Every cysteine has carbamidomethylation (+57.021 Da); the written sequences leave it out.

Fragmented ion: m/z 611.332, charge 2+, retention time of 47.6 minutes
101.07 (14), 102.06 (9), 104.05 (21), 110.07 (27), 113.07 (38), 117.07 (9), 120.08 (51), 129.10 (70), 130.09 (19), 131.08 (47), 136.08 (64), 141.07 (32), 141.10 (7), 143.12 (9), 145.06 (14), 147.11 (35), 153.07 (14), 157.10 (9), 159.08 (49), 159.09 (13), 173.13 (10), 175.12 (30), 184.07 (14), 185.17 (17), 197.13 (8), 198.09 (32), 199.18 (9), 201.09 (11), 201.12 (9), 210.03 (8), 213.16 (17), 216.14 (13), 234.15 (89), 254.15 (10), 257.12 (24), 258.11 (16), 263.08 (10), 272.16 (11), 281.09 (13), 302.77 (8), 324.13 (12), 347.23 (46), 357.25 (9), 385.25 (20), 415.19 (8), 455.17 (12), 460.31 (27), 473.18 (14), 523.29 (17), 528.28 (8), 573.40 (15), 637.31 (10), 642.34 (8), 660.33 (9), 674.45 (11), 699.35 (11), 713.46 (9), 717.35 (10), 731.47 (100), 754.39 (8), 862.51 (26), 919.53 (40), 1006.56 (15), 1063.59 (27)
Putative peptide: GTGSGMGTLLISK
Certainty: very high
Modified residues: none; Elemental formula: C51H92N14O18S; Calculated mass: 1220.6435 Da; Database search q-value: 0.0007; Observed mass: 1220.649 Da; Order not fixed by the main ion series: G1-T2
Fragment assignments: 147.11 is y1; 234.15 is y2; 347.23 is y3; 460.31 is y4; 573.40 is y5; 674.45 is y6; 731.47 is y7; 862.51 is y8; 919.53 is y9; 1006.56 is y10; 1063.59 is y11; 159.08 is b2; 129.10 is y1-H2O; 130.09 is y1-NH3; 216.14 is y2-H2O; 713.46 is y7-H2O; 523.29 is y11-H2O²⁺; 141.07 is b2-H2O; 198.09 is b3-H2O; 473.18 is b6-H2O; 131.08 is a2; 117.07 is int(GS-CO); 145.06 is int(GS); 173.13 is int(IS-CO); 201.12 is int(IS); 385.25 is int(GTLL); 104.05 is M immonium

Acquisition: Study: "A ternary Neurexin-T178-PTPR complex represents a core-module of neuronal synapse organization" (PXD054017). The study's record names Mus musculus and Rattus norvegicus. The proteins underwent trypsin digestion. Fragmentation was carried out by HCD.